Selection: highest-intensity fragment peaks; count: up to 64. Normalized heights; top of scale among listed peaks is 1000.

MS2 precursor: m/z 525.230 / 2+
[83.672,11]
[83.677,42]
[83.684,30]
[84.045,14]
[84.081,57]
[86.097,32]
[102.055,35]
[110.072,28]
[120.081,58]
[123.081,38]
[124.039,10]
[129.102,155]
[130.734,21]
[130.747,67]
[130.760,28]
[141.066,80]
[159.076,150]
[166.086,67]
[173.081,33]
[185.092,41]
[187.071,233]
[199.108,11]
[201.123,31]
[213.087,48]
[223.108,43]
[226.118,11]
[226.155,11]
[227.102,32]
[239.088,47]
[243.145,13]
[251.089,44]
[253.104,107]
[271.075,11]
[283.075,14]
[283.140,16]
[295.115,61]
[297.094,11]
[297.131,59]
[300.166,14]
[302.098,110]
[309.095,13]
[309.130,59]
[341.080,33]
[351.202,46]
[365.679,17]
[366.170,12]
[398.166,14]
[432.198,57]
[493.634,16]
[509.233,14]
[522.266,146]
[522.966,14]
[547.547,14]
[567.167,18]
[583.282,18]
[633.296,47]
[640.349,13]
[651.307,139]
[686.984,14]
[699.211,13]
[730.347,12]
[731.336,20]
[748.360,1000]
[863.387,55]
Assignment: GEDPEGNKGF
Certainty: 99%
Other candidates: none found
Modifications: none
Calculated monoisotopic mass: 1048.4462 Da
Explained intensity: 67%
Source protein: Protein capicua homolog (CIC, Q96RK0)
Residues: 1390-1399
Measured neutral mass: 1048.445 Da
Residues the ladder does not order: G1-E2, G6-N7
Fragment ions: y1 = 166.086, y2 = 223.108, y3 = 351.202, y5 = 522.266, y6 = 651.307, y7 = 748.360, y8 = 863.387, y8^2 = 432.198, b2 = 187.071, b3 = 302.098, y6-H2O = 633.296, y7-H2O = 730.347, y7-NH3 = 731.336, y7-H2O^2 = 365.679, y7-NH3^2 = 366.170, a2 = 159.076, DP-CO internal = 185.092, PE-CO internal = 199.108, DP internal = 213.087, PE internal = 227.102, NK internal = 243.145, GNK internal = 300.166, PEGN internal = 398.166, PEGNKG internal = 583.282, imm(E-H2O) = 84.045, imm(K-NH3) = 84.081, imm(E) = 102.055, imm(F) = 120.081

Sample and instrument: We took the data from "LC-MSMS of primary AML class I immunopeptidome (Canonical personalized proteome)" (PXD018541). Material from Homo sapiens was analysed. Experimental condition: material: leukemic blasts; clinical group: acute myeloid leukemia; extract: MHC class I peptides. These are peptides measured without any protease digest. These spectra were measured on Q Exactive HF.